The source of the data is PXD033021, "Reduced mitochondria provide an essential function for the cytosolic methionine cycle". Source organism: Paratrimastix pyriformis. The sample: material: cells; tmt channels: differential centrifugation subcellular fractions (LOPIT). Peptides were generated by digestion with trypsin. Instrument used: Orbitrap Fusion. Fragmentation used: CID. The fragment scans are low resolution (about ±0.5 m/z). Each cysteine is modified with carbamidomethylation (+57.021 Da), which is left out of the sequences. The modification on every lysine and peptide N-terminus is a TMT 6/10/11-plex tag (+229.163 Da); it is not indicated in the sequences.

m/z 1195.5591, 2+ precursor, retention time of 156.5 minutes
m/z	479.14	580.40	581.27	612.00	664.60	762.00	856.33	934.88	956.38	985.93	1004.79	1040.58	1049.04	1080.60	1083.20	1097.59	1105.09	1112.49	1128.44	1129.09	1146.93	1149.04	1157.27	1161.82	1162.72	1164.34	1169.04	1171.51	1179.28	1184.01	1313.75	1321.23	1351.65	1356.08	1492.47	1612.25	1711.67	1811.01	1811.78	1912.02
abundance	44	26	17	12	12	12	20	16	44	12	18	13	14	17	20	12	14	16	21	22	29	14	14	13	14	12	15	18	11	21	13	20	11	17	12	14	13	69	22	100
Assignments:
479.14 y(4)
580.40 y(5)
1711.67 b(13)
1811.01 b(14)
1912.02 b(15)
Proposed peptides: {"YGDDMGQVEVCEVVTPLSY": "60%"}